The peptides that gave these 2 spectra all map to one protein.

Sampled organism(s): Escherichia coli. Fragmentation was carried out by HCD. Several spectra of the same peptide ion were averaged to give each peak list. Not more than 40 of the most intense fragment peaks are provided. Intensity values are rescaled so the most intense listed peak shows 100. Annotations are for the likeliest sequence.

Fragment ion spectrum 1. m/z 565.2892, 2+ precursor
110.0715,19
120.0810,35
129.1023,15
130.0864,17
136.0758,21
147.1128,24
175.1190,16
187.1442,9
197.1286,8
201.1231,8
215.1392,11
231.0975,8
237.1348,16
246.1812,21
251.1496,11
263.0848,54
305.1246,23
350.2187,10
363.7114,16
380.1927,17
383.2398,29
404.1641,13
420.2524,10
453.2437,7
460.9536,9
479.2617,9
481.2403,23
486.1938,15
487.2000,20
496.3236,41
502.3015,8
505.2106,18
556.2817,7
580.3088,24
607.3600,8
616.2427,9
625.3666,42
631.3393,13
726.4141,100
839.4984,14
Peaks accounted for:
110.0715 → H immonium
120.0810 → F immonium
129.1023 → y1-H2O
130.0864 → y1-NH3
147.1128 → y1
187.1442 → int(LT-CO)
197.1286 → int(LT-H2O)
215.1392 → int(LT)
231.0975 → int(TE)
237.1348 → int(HV)
246.1812 → y2
251.1496 → int(LH)
263.0848 → a2
350.2187 → int(LHV)
363.7114 → y6++
380.1927 → int(ELH)
383.2398 → y3
404.1641 → b3
420.2524 → y7++
479.2617 → int(ELHV)
481.2403 → int(TELH)
487.2000 → b4-H2O
496.3236 → y4
505.2106 → b4
556.2817 → precursor-H2O++
607.3600 → y5-H2O
616.2427 → b5-H2O
625.3666 → y5
726.4141 → y6
839.4984 → y7
Putative peptide: C[Pyro-carbamidomethyl]FLTELHVK
Assignment confidence: 99%

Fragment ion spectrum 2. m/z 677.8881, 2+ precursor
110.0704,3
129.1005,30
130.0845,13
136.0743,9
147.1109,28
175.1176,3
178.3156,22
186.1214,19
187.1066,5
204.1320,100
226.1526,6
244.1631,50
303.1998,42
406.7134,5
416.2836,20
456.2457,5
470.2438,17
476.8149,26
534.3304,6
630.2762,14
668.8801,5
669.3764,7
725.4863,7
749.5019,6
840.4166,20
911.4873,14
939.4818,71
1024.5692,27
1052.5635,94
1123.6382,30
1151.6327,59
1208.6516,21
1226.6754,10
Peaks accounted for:
129.1005 → y1-H2O
130.0845 → y1-NH3
147.1109 → y1
186.1214 → y2-H2O
187.1066 → y2-NH3
204.1320 → y2
303.1998 → y3
416.2836 → y4
470.2438 → b9++
476.8149 → y9++
534.3304 → y10++
630.2762 → b6
668.8801 → precursor-H2O++
669.3764 → precursor-H2O++ iso1
725.4863 → y7
840.4166 → b8
911.4873 → a9
939.4818 → b9
1024.5692 → a10
1052.5635 → b10
1123.6382 → a11
1151.6327 → b11
1208.6516 → b12
Putative peptide: ASEDARPIVLVGK
Assignment confidence: 99%

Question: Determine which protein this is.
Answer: Cytosol aminopeptidase (pepA, P68767).

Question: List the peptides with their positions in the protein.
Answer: CFLTELHVK (110-118), ASEDARPIVLVGK (258-270).

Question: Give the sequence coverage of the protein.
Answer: Residue count: 22 covered of 503 total (4%).